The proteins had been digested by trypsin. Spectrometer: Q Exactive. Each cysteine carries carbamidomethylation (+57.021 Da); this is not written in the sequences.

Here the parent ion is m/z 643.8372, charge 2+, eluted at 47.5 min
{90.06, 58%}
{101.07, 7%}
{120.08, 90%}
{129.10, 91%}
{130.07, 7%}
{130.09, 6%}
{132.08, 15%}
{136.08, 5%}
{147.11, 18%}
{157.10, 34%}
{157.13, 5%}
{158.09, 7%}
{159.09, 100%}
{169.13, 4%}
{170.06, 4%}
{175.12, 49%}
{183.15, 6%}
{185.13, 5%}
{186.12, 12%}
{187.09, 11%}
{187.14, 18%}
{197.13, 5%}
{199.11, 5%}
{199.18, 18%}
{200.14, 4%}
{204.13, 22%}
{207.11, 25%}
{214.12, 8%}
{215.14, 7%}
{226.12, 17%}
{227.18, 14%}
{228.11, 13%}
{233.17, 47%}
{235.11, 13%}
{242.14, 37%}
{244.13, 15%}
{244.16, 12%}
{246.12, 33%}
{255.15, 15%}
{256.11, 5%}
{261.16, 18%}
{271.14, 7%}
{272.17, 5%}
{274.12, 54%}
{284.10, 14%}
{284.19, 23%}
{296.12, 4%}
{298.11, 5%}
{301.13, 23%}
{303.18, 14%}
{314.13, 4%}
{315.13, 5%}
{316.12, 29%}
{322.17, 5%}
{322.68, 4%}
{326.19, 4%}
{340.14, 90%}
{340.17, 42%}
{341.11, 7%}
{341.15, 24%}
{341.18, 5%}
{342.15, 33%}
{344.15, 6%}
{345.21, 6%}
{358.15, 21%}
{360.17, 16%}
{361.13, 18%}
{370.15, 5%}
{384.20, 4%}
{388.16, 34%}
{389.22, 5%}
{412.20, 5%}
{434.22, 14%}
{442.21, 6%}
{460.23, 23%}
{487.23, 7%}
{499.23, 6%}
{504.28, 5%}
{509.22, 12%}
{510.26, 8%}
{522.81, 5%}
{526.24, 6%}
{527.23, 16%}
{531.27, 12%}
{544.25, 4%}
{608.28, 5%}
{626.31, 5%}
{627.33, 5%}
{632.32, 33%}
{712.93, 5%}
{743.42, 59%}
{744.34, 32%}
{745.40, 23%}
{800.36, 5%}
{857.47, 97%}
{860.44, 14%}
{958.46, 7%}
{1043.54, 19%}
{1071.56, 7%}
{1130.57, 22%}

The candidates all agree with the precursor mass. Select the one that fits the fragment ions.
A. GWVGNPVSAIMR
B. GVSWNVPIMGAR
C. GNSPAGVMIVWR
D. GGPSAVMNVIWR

B (GVSWNVPIMGAR). The matched b and y ions number 1 for A, 11 for B, 1 for C and 1 for D.

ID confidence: 0.99
Peaks accounted for: 129.10 (a2), 157.10 (b2), 158.09 (y1-NH3), 159.09 (W immonium), 175.12 (y1), 226.12 (b3-H2O), 244.13 (b3), 303.18 (y3), 322.68 (y6++), 370.15 (int(SWN-H2O)), 388.16 (int(SWN)), 412.20 (b4-H2O), 434.22 (y4), 487.23 (int(VSWN)), 526.24 (b5-H2O), 527.23 (b5-NH3), 544.25 (b5), 627.33 (y6-NH3), 743.42 (y7), 857.47 (y8), 1043.54 (y9), 1130.57 (y10)